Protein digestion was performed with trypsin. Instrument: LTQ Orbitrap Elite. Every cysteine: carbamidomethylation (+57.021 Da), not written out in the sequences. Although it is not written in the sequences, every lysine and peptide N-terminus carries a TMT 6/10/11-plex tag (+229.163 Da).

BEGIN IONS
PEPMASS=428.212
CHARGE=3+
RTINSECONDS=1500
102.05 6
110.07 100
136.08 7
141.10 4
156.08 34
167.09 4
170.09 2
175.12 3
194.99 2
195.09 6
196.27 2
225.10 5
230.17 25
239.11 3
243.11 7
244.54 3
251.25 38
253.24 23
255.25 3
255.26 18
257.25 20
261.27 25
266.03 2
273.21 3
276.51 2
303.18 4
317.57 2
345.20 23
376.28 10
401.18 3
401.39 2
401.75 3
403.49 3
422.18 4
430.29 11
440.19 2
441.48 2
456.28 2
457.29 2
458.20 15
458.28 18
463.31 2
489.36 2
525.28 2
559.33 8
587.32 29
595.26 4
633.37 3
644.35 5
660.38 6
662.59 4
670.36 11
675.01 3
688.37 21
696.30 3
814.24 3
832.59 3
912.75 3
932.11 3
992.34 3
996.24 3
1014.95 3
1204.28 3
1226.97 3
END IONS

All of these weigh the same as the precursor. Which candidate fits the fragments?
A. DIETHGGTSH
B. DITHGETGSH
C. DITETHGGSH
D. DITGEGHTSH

(A)
Tally of matched b and y ions: 10 for A, 6 for B, 7 for C and 5 for D.

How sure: 99%
Identified fragments:
102.05: Imm-E
110.07: Imm-H
156.08: y1
167.09: internal HG-CO
195.09: internal HG
225.10: y2-H2O
230.17: whole tag
239.11: internal TH
243.11: y2
345.20: b1
401.18: y4
430.29: a2
440.19: y5-H2O
458.20: y5
458.28: b2
559.33: a3
587.32: b3
595.26: y6
660.38: a4
670.36: b4-H2O
688.37: b4
696.30: y7